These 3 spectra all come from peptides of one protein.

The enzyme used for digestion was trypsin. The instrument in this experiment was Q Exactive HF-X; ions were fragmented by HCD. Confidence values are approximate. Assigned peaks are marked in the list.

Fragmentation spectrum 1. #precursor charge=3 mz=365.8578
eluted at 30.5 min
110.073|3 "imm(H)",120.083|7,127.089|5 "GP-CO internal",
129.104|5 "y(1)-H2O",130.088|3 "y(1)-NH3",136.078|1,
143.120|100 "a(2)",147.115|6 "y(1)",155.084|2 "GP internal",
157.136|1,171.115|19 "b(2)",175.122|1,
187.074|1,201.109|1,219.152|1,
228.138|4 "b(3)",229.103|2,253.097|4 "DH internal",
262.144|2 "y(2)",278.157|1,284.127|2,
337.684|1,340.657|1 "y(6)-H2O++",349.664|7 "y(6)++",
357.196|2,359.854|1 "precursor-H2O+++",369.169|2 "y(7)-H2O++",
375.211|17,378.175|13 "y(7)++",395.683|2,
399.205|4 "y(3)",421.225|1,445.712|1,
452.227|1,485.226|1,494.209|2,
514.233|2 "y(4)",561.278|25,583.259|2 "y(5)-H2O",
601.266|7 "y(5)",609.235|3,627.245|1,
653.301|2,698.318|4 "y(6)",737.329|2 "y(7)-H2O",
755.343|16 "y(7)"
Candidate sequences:
1. GLGIGPSDHDK (high, 99%)

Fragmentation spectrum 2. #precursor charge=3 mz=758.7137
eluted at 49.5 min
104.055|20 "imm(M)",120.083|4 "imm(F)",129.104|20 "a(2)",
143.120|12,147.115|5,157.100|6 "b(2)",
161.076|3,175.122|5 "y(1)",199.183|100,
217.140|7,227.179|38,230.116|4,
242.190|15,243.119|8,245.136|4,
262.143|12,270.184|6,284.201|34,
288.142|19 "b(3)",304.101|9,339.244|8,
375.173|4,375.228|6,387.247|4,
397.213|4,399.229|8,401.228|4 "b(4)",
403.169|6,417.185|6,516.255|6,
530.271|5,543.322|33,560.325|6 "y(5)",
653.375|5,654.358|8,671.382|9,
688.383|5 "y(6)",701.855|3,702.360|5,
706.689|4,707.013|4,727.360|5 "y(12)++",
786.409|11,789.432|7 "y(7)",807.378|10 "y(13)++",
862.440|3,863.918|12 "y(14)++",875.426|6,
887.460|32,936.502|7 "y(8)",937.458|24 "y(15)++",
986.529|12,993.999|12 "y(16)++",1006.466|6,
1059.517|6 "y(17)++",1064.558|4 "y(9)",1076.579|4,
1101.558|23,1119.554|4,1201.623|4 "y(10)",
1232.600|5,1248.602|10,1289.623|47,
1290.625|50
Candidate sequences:
1. GVMLFIC[Carbamidomethyl]HDHQFTQSLANR (high, 99%)
Probably co-isolated: IIGMDVTDQPALDK [z=2] - 147.115 (y(1)), 227.179 (b(2)), 262.143 (y(2)), 284.201 (b(3)), 375.228 (y(3)), 530.271 (b(5)), 543.322 (y(5)), 671.382 (y(6)), 786.409 (y(7)), 887.460 (y(8)), 986.529 (y(9)), 1101.558 (y(10)), 1232.600 (y(11)), 1289.623 (y(12))

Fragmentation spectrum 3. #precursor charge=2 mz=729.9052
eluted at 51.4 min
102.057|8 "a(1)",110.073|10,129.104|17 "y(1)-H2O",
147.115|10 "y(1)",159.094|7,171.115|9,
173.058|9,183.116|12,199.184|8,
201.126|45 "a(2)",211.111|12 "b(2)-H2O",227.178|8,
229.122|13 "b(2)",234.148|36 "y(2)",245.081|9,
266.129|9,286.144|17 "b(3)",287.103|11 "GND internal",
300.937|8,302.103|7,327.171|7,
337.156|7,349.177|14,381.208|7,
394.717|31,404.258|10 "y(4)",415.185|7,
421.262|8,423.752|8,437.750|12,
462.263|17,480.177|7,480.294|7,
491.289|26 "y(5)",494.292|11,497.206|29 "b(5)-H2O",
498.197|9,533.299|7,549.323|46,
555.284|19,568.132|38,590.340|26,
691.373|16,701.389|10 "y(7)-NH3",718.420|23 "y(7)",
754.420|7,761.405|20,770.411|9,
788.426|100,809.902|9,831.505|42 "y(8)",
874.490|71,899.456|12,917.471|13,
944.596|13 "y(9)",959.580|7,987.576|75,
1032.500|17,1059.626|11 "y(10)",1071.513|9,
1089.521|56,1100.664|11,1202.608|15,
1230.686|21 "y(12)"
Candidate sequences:
1. EVGNDILQVSGLSK (high, 99%)

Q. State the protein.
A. ABC transporter ATP-binding protein (ykpA, A0A1D2KY73, Brochothrix thermosphacta).

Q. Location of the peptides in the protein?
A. GLGIGPSDHDK (142-152), EVGNDILQVSGLSK (315-328), GVMLFICHDHQFTQSLANR (487-505).

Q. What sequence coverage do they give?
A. 8% coverage, from 44 of 529 residues.